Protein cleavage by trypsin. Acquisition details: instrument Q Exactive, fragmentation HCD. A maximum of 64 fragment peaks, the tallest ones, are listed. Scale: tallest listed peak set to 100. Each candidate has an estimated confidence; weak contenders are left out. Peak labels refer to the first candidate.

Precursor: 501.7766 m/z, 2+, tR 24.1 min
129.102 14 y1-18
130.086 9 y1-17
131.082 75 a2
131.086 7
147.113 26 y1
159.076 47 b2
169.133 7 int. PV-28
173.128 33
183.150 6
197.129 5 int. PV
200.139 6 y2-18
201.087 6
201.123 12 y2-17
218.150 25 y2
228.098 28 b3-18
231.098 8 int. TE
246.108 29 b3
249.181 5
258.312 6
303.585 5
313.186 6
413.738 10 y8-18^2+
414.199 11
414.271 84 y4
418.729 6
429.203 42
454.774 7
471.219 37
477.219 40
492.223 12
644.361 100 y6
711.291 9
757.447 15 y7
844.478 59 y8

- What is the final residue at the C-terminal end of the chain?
  That is lysine (K).

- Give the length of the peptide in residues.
  Its length is 10 residues.

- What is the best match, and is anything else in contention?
  SASLTEPVAK
Chance of being right: 0.99

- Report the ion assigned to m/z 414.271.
  m/z 414.271, ion y4, the last 4 residues (PVAK), charge 1+.

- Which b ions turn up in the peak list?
  b2 and b3.

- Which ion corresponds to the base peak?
  Identity of m/z 644.361: y6 - the last 6 residues (TEPVAK), charge 1+.

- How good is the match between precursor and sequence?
  The theoretical value, m/z 501.7769, yields a relative error of -0.7 ppm.